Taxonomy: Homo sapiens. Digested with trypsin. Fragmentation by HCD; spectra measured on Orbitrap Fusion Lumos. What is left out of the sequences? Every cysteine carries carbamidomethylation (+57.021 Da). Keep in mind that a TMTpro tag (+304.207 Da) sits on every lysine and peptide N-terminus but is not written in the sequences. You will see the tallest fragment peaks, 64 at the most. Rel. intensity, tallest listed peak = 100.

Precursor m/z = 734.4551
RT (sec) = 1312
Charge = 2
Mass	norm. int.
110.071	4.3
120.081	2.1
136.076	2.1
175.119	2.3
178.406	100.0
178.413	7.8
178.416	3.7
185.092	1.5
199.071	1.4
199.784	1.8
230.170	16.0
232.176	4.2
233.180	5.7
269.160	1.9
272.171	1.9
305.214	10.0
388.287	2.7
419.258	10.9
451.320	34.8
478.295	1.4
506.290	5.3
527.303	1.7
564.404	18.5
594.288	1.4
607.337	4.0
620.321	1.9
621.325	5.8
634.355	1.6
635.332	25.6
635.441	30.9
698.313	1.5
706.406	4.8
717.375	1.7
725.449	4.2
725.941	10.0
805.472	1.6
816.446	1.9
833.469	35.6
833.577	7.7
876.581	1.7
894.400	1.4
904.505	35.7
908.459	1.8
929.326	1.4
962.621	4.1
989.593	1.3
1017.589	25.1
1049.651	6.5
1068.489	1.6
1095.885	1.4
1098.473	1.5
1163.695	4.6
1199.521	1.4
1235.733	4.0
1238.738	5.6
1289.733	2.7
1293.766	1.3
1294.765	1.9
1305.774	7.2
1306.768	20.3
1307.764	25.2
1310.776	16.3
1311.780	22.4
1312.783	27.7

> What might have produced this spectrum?
NSEVVAIK 99%

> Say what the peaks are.
- 904.505: b6+
- 833.469: b5+
- 451.320: y1+
- 635.441: y3+
- 635.332: b3+
- 1017.589: b7+
- 564.404: y2+
- 419.258: b1+
- 305.214: intact tag
- 725.941: p-NH3++
- 833.577: y5+
- 1049.651: y7+
- 506.290: b2+
- 725.449: p-H2O++
- 962.621: y6+
- 607.337: a3+
- 816.446: b5-NH3+
- 717.375: b4-NH3+
- 805.472: a5+
- 478.295: a2+
- 989.593: a7+

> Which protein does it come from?
Serine/threonine-protein kinase TAO2 (TAOK2, Q9UL54), residues 50 to 57.